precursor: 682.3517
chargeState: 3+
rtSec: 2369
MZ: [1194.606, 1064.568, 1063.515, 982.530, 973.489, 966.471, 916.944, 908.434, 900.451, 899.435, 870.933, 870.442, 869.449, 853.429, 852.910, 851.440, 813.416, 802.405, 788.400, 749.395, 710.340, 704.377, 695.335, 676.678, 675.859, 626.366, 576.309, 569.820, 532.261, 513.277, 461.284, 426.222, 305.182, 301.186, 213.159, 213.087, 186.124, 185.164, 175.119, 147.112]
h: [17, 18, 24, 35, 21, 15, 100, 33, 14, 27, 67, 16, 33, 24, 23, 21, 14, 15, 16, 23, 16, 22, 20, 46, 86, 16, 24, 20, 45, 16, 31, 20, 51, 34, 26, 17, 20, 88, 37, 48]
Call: RVIQEGRGELPDFQDGTK
How sure: confident
PTMs: none | Explained intensity: 36% | Cleavages seen: 9 of 17 | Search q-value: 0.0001 | Protein: AH receptor-interacting protein (AIP, O00170) | Residues: 16-33 | Neutral mass: 2044.033 Da | Residues whose order the peaks leave open: R1-E5, G6-E9, P11-D12
Peak assignments:
675.859  b12++
870.933  b15++
305.182  y3
147.112  y1
676.678  p-NH3+++
899.435  b16++
749.395  b13++
569.820  b10++
695.335  y6
513.277  b9++
626.366  b5
710.340  y13++
813.416  b14++

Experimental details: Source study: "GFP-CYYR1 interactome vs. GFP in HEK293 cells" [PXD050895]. The material is from Homo sapiens. Experimental condition: strain: HEK293; material: cell lysate; extract: GFP-Trap affinity pull-down. Proteins were proteolysed with trypsin. Setup: Q Exactive HF-X, HCD.